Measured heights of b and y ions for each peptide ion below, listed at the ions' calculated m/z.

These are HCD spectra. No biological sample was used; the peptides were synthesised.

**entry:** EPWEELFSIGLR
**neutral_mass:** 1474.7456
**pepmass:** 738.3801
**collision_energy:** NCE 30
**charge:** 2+
ProductMz, relative abundance, Ion
175.119, 137, y1
227.103, 28, b2
288.203, 56, y2
345.224, 437, y3
413.182, 71, b3
458.309, 162, y4
542.225, 61, b4
545.341, 653, y5
625.332, 26, y10²⁺
673.859, 180, y11²⁺
692.409, 1000, y6
784.351, 28, b6
805.493, 877, y7
934.536, 890, y8
1063.578, 553, y9
1249.658, 303, y10
$$$$

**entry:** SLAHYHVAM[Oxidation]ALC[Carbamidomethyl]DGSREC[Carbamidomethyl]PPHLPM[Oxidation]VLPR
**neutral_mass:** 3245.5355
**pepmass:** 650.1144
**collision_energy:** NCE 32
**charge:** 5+
ProductMz, relative abundance, Ion
175.119, 335, y1
201.123, 378, b2
272.172, 155, y2
355.174, 239, b6²⁺
364.710, 1000, y6²⁺
385.256, 45, y3
404.709, 184, b7²⁺
409.219, 111, b4
421.252, 120, y7²⁺
440.227, 226, b8²⁺
484.324, 173, y4
513.745, 231, b9²⁺
549.263, 358, b10²⁺
572.283, 114, b5
587.968, 213, y15³⁺
605.805, 47, b11²⁺
631.360, 108, y5
666.849, 47, y11²⁺
679.654, 145, y17³⁺
692.301, 254, b18³⁺
709.342, 410, b6
717.348, 123, y18³⁺
728.412, 965, y6
741.027, 125, y19³⁺
808.410, 119, b7
809.421, 71, y13²⁺
813.718, 94, y21³⁺
892.427, 87, y23³⁺
1037.948, 83, b18²⁺
$$$$

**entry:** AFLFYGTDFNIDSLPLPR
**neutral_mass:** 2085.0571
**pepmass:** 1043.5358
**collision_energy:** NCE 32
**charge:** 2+
ProductMz, relative abundance, Ion
175.119, 68, y1
219.113, 1000, b2
272.172, 299, y2
332.197, 756, b3
385.256, 37, y3
479.265, 85, b4
482.309, 731, y4
595.393, 122, y5
642.329, 17, b5
682.425, 712, y6
797.452, 339, y7
804.407, 8, y14²⁺
910.536, 155, y8
1024.579, 268, y9
1171.647, 401, y10
1286.674, 254, y11
1387.722, 218, y12
1444.743, 848, y13
1607.806, 470, y14
1754.875, 141, y15
1867.959, 19, y16
$$$$

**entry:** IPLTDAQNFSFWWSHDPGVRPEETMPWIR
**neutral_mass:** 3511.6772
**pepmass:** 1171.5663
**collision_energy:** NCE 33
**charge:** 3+
ProductMz, relative abundance, Ion
175.119, 72, y1
211.144, 113, b2
324.228, 21, b3
425.276, 16, b4
540.303, 22, b5
571.335, 19, y4
611.340, 18, b6
739.398, 22, b7
784.406, 1000, y13²⁺
803.423, 32, y6
841.920, 36, y14²⁺
853.441, 16, b8
910.449, 23, y15²⁺
932.466, 21, y7
953.965, 65, y16²⁺
1000.510, 12, b9
1047.005, 57, y17²⁺
1140.044, 74, y18²⁺
1158.561, 33, y9
1213.579, 39, y19²⁺
1257.095, 59, y20²⁺
1330.629, 50, y21²⁺
1387.650, 64, y22²⁺
1451.680, 31, y23²⁺
1487.198, 49, y24²⁺
1567.805, 144, y13
1595.235, 40, y26²⁺
1651.777, 18, y27²⁺
$$$$

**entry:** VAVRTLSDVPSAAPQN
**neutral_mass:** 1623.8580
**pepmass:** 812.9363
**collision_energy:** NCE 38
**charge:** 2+
ProductMz, relative abundance, Ion
133.061, 13, y1
171.113, 25, b2
261.119, 146, y2
270.181, 10, b3
358.172, 819, y3
421.740, 23, b8²⁺
426.282, 49, b4
429.209, 66, y4
471.274, 9, b9²⁺
527.330, 25, b5
640.414, 25, b6
684.331, 31, y7
727.446, 19, b7
842.473, 1000, b8
941.541, 239, b9
1038.594, 6, b10
1125.626, 47, b11
1196.663, 134, b12
1267.700, 197, b13
$$$$